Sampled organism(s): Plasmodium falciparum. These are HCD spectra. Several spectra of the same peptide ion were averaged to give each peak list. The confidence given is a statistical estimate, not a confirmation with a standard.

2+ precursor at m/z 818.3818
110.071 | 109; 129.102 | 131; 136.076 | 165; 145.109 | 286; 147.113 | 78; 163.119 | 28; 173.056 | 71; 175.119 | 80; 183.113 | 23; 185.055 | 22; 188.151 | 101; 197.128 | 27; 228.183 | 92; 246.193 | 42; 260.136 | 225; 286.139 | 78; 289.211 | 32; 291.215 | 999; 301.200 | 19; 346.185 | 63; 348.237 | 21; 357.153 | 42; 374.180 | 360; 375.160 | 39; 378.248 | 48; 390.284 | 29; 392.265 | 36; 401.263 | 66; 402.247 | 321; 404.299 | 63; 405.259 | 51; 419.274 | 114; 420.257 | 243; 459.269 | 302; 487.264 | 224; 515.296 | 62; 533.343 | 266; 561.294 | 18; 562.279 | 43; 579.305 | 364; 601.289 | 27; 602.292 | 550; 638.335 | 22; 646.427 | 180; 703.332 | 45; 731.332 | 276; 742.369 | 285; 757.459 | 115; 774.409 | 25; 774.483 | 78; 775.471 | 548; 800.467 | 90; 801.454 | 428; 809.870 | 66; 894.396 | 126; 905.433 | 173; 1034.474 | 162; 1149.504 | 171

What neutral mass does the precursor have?
The m/z less the proton mass (1.00728), all multiplied by 2, is 1634.749 Da.

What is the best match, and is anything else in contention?
1. (itraq4)-DNIDEYYC(cam)QK(itraq4) [0.99]

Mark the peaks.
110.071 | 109 [unknown]; 129.102 | 131 [unknown]; 136.076 | 165 [immonium Y]; 145.109 | 286 [cleaved tag]; 147.113 | 78 [unknown]; 163.119 | 28 [unknown]; 173.056 | 71 [unknown]; 175.119 | 80 [unknown]; 183.113 | 23 [unknown]; 185.055 | 22 [unknown]; 188.151 | 101 [unknown]; 197.128 | 27 [unknown]; 228.183 | 92 [unknown]; 246.193 | 42 [unknown]; 260.136 | 225 [b1]; 286.139 | 78 [unknown]; 289.211 | 32 [unknown]; 291.215 | 999 [y1]; 301.200 | 19 [unknown]; 346.185 | 63 [a2]; 348.237 | 21 [unknown]; 357.153 | 42 [b2-NH3]; 374.180 | 360 [b2]; 375.160 | 39 [unknown]; 378.248 | 48 [unknown]; 390.284 | 29 [unknown]; 392.265 | 36 [unknown]; 401.263 | 66 [y2-H2O]; 402.247 | 321 [y2-NH3]; 404.299 | 63 [unknown]; 405.259 | 51 [unknown]; 419.274 | 114 [y2]; 420.257 | 243 [unknown]; 459.269 | 302 [a3]; 487.264 | 224 [b3]; 515.296 | 62 [unknown]; 533.343 | 266 [unknown]; 561.294 | 18 [y3-H2O]; 562.279 | 43 [y3-NH3]; 579.305 | 364 [y3]; 601.289 | 27 [unknown]; 602.292 | 550 [b4]; 638.335 | 22 [unknown]; 646.427 | 180 [unknown]; 703.332 | 45 [a5]; 731.332 | 276 [b5]; 742.369 | 285 [y4]; 757.459 | 115 [unknown]; 774.409 | 25 [unknown]; 774.483 | 78 [unknown]; 775.471 | 548 [unknown]; 800.467 | 90 [unknown]; 801.454 | 428 [unknown]; 809.870 | 66 [p-NH3^2]; 894.396 | 126 [b6]; 905.433 | 173 [y5]; 1034.474 | 162 [y6]; 1149.504 | 171 [y7]

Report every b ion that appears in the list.
b1, b2, b3, b4, b5 and b6.

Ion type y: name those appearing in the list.
y1, y2, y3, y4, y5, y6 and y7.

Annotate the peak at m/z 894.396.
m/z 894.396 represents b6, namely the first 6 residues (DNIDEY), charge 1+.